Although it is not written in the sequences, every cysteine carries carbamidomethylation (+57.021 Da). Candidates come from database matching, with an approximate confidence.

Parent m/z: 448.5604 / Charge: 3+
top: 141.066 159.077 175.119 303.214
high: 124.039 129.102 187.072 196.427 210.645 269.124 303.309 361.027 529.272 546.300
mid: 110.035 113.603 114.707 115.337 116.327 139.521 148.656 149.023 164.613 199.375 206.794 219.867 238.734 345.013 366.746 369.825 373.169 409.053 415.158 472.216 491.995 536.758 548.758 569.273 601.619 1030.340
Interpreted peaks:
159.077,a(2)
175.119,y(1)
187.072,b(2)
303.214,y(2)
472.216,b(4)
529.272,y(4)-NH3
546.300,y(4)
569.273,b(5)
ID: GEERPTQNEKR
Reliability: very strong
Chemical formula: C53H90N20O21
Monoisotopic mass: 1342.6589 Da
Precursor error: +0.3 ppm
Backbone bonds with an ion: 6 of 10
Source protein: Heterogeneous nuclear ribonucleoprotein M (Hnrnpm, Q9D0E1)
Organism: Mus musculus
Precursor neutral mass: 1342.659 Da
Residues whose order the peaks leave open: G1-E2, E3-R4, T6-Q7, N8-E9

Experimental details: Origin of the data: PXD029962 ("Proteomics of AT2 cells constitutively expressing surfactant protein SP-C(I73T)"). Sampled organism(s): Mus musculus. Proteomic comparison of isolated lung alveolar type 2 cells from postnatal day 21 mice. Mice carry the surfactant protein C I73T knock-in mutation, with or without AT2-specific Emc3 deletion, and are compared with controls. The aim is to see how Emc3 loss changes the proteome altered by the mutation. Conditions of this sample: strain: C57BL/6J; material: isolated lung alveolar type 2 cells; genotype: wild type (WT/CreERT). Digested with trypsin. Instrument used: Q Exactive HF. Fragmentation used: HCD.